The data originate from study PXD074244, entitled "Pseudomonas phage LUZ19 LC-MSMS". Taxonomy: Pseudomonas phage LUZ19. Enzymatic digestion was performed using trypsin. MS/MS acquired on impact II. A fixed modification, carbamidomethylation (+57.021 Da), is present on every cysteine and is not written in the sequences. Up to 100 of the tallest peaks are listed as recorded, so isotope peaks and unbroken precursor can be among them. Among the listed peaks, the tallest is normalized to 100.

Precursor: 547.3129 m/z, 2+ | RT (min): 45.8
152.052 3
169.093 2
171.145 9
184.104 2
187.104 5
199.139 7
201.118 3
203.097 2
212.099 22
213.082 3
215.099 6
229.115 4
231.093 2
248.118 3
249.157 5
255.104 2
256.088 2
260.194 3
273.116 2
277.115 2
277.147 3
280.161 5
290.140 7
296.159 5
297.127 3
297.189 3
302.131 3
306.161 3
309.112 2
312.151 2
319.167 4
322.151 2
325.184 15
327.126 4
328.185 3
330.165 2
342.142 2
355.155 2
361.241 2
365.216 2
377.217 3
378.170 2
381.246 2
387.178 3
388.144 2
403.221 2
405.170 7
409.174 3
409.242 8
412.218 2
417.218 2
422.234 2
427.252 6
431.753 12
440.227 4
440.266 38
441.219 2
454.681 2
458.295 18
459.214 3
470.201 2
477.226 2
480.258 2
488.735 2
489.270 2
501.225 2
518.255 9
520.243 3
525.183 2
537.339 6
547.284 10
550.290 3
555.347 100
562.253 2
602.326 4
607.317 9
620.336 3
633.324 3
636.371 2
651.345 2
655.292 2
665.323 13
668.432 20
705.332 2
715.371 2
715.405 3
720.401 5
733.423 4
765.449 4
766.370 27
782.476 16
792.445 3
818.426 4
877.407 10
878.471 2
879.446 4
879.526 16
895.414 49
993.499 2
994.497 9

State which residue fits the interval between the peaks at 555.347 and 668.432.
A gap of 113.085 fits leucine or isoleucine (L/I), residue mass 113.084.

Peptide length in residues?
10 residues.

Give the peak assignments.
260.19 = y2 +IK | 361.24 = y3 +T | 458.30 = y4 +P | 555.35 = y5 +P | 668.43 = y6 +L | 782.48 = y7 +N | 879.53 = y8 +P | 440.27 = y8++ | 215.10 = b2 +VD | 312.15 = b3 +P | 537.34 = y5-H2O | 765.45 = y7-NH3 | 431.75 = y8-NH3++ | 489.27 = y9-NH3++ | 409.17 = b4-NH3 | 715.37 = b7-H2O | 187.10 = a2 | 296.16 = internal PPT | 325.18 = internal PNL | 327.13 = internal DPN | 409.24 = internal LPPT | 620.34 = internal PNLPPT

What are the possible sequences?
VDPNLPPTIK
Chance of being right: 99%

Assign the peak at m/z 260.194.
Assignment for m/z 260.194: y2, i.e. the last 2 residues (IK), charge 1+.

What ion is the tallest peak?
mz=555.347; ion=y5; description=the last 5 residues (PPTIK), charge 1+

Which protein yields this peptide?
Internal virion protein (gp37, A9J7C5), residues 713 to 722.